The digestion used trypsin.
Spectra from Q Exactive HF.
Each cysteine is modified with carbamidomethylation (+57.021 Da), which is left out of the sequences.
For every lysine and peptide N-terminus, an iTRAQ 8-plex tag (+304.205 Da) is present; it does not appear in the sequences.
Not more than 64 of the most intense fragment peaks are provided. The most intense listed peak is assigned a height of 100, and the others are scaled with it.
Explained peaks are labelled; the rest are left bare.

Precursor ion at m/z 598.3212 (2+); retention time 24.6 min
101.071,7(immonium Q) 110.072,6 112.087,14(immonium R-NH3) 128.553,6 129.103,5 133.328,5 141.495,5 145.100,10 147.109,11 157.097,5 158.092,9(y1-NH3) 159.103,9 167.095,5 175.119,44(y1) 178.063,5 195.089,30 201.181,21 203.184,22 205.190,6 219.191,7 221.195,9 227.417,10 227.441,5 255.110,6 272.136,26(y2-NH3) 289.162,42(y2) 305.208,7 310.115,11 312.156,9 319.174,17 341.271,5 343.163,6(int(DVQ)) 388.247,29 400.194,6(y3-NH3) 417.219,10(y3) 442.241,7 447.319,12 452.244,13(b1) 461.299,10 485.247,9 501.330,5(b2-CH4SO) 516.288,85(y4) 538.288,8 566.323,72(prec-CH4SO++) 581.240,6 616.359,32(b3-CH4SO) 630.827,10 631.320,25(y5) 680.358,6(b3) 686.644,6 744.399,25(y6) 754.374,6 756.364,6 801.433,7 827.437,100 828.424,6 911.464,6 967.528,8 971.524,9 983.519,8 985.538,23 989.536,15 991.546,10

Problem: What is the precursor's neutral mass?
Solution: Neutral mass: 1194.628 Da; formula: (m/z − 1.00728) × 2.

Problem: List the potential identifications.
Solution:
  M[Oxidation]IDVQNR	99%

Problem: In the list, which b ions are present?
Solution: b1 and b3.

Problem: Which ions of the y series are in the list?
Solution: y1, y2, y3, y4, y5 and y6.